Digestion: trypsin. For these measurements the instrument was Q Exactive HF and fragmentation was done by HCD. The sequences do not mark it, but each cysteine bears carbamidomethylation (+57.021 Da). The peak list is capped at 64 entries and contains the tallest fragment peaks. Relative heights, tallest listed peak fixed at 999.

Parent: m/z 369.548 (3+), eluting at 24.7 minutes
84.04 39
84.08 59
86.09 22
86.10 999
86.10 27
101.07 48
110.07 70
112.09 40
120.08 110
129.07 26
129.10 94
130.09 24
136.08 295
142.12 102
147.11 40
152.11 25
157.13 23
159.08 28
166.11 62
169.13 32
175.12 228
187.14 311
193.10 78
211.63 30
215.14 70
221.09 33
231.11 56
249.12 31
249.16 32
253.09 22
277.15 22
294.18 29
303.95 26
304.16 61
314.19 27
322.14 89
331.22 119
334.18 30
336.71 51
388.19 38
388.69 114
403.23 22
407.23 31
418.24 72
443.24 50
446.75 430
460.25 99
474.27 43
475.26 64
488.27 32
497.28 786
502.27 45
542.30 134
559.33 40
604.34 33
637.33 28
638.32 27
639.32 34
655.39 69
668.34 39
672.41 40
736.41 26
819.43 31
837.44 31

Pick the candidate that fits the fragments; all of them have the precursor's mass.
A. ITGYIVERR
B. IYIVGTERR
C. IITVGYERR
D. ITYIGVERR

A, that is, ITGYIVERR.

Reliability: 99%
Assigned peaks:
86.10 imm(L/I)
497.28 y8^2
446.75 y7^2
187.14 a2
136.08 imm(Y)
175.12 y1
542.30 y4-NH3
331.22 y2
322.14 int TGY
193.10 int GY-CO
418.24 y6^2
215.14 b2
655.39 y5-NH3
166.11 y2^2
336.71 y5^2
443.24 y3-NH3
559.33 y4
112.09 imm(R-NH3)
672.41 y5
84.04 imm(E-H2O)
221.09 int GY
249.16 int YI-CO
488.27 y8-H2O^2
334.18 int GYI
159.08 int TG
314.19 y2-NH3
277.15 int YI